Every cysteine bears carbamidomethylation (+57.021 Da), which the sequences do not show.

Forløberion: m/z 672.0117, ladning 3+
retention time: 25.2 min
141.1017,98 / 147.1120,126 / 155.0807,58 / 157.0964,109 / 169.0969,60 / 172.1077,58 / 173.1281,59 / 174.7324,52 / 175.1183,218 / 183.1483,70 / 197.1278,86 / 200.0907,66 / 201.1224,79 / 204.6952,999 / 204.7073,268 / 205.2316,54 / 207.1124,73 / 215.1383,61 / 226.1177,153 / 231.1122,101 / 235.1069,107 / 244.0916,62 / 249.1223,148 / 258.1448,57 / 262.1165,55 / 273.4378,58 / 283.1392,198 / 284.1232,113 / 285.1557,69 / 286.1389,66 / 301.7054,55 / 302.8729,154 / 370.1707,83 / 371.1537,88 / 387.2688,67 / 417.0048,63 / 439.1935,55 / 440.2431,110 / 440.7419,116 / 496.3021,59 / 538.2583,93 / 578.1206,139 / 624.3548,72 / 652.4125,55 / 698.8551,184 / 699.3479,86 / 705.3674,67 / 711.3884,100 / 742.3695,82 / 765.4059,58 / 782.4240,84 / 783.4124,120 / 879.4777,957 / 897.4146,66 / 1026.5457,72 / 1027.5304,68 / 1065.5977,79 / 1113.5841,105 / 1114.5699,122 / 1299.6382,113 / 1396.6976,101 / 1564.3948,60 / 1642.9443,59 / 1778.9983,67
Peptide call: VGLNFSPGQ[Deamidated]SFPASQAHLR - 90%
Modifications: deamidation on Q9 | Monoisotopic mass: 2013.0068 Da | Mass error: +3.2 ppm | Intensity explained: 37% | Taxon: Bos taurus | Observed mass: 2013.013 Da
Labelled peaks: 157.0964: b2 | 175.1183: y1 | 284.1232: int(PGQ[Deamidated]) | 285.1557: int(GLN) | 371.1537: int(SPGQ[Deamidated]) | 440.2431: y8^2 | 440.7419: y8^2 isotope | 496.3021: y4 | 624.3548: y5 | 698.8551: y13^2 | 711.3884: y6 | 742.3695: y14^2 | 765.4059: y7-NH3 | 782.4240: y7 | 879.4777: y8 | 1026.5457: y9 | 1113.5841: y10 | 1299.6382: y12 | 1396.6976: y13

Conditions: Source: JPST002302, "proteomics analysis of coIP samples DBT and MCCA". Biological source: Mus musculus. Proteolytic enzyme: trypsin. The fragmentation method was HCD, and the measurements were made on Q Exactive.